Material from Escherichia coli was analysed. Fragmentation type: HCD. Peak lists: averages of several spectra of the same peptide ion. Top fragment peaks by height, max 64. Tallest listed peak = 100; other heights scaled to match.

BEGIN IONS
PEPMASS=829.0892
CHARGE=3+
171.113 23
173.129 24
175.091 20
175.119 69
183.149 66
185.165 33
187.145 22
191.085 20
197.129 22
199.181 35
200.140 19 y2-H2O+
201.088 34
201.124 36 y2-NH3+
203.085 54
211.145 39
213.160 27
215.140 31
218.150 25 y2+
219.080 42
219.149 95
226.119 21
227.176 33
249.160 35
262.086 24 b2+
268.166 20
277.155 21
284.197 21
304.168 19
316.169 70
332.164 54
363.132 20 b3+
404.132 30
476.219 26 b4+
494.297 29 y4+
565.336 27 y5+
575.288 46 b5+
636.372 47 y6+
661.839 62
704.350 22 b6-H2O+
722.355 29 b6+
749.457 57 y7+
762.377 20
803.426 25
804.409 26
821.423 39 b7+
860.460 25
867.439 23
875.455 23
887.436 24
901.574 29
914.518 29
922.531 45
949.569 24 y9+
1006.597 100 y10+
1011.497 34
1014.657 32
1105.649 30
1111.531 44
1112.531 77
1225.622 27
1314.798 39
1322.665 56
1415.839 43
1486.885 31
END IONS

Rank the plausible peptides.
M[Oxidation]NTIVFVEDDAEVGSLIAAYLAK
Match confidence: firm

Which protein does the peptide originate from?
Transcriptional regulatory protein RstA (rstA, P52108), residues 1 to 23.

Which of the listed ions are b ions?
b2, b3, b4, b5, b6 and b7.

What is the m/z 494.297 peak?
The annotation at m/z 494.297 is y4+, which stands for the last 4 residues (YLAK), charge 1+.

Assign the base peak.
The annotation at m/z 1006.597 is y10+, which stands for the last 10 residues (GSLIAAYLAK), charge 1+.